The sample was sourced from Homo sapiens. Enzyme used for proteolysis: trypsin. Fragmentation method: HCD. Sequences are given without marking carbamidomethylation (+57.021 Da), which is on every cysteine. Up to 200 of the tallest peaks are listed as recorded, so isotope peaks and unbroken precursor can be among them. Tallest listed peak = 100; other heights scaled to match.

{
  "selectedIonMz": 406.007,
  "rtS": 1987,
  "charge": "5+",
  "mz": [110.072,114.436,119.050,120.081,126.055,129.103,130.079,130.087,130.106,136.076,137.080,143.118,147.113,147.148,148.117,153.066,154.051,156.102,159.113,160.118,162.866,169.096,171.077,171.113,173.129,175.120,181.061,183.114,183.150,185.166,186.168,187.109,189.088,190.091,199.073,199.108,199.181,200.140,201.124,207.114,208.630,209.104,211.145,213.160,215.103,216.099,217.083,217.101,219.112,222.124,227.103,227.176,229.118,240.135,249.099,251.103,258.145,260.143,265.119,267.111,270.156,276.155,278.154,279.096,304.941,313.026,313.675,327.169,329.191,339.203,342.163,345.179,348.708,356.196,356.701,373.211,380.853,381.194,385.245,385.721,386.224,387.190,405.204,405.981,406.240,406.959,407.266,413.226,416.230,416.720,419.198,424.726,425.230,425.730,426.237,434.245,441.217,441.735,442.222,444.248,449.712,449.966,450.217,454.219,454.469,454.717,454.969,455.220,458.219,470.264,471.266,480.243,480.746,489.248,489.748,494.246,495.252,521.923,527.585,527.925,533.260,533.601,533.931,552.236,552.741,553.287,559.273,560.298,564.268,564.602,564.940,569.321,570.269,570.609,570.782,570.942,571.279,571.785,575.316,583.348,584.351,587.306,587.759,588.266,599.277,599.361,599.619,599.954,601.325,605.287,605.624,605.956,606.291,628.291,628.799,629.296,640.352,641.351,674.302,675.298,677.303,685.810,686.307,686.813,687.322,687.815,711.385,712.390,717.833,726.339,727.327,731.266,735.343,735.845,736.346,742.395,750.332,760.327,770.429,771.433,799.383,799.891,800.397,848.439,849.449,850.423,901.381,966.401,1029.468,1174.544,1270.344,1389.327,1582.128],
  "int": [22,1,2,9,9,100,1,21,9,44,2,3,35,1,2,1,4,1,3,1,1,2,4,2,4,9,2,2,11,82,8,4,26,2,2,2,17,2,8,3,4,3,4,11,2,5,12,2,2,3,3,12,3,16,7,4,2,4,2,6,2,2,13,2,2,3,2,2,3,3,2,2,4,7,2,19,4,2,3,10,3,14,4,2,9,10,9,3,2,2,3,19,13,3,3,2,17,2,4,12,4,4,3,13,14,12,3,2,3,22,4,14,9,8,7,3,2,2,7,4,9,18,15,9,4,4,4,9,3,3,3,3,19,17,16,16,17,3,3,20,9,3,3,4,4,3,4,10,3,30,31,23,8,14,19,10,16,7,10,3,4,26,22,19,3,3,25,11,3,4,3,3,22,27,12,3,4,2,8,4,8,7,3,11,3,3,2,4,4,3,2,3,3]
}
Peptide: LVSEKVDDYEHAAKYMK
Est. probability: 0.99
Could also be: none
PTMs: none | Calculated mass: 2024.9877 Da | Cleavages seen: 14 of 16 | Protein match: mRNA cap guanine-N(7) methyltransferase (RNMT, O43148) | Taxon: Homo sapiens | Order taken from the database: L1-V2, S3-E4
Annotation:
- 129.103: y1-H2O
- 185.166: a2
- 136.076: Y immonium
- 147.113: y1
- 605.624: y15+++ 13C
- 605.287: y15+++
- 735.845: y12++ 13C
- 189.088: internal SE-CO
- 685.810: y11++
- 711.385: y6
- 605.956: y15+++ 13C2
- 735.343: y12++
- 110.072: H immonium
- 686.307: y11++ 13C
- 130.087: y1-NH3
- 686.813: y11++ 13C2
- 628.799: y10++ 13C
- 424.726: y7++
- 441.217: y3
- 571.279: y9++ 13C
- 570.782: y9++
- 240.135: internal EK-H2O
- 640.352: y5
- 628.291: y10++
- 480.243: y8-H2O++
- 425.230: y7++ 13C
- 278.154: y2
- 217.083: internal SE
- 736.346: y12++ 13C2
- 444.248: internal VSEK
- 712.390: y6 13C
- 848.439: y7
- 213.160: b2
- 629.296: y10++ 13C2
- 130.106: y1-H2O 13C
- 533.260: y13+++
- 480.746: y8-H2O++ 13C
- 489.248: y8++
- 186.168: a2 13C
- 606.291: y15+++ 13C3
- 799.383: y13++
- 799.891: y13++ 13C
- 356.196: y6++
- 489.748: y8++ 13C
- 641.351: y5 13C
- 249.099: internal EH-H2O
- 267.111: internal EH
- 677.303: y11-NH3++
- 380.853: y9+++
- 251.103: internal DY-CO
- 726.339: y12-H2O++
- 260.143: y2-H2O
- 187.109: internal VS
- 442.222: y3 13C
- 571.785: y9++ 13C2
- 159.113: internal VS-CO
- 569.321: y4
- 425.730: y7++ 13C2
- 209.104: internal HA
- 800.397: y13++ 13C2
- 849.449: y7 13C
- 494.246: internal AKYM
- 419.198: y10+++
- 345.179: internal SEK
- 258.145: internal EK
- 215.103: internal VD
- 327.169: internal SEK-H2O
- 137.080: Y immonium 13C
- 279.096: internal DY
- 190.091: internal SE-CO 13C
- 148.117: y1 13C
- 356.701: y6++ 13C
- 169.096: internal VS-H2O
- 199.073: internal SE-H2O
- 200.140: internal AK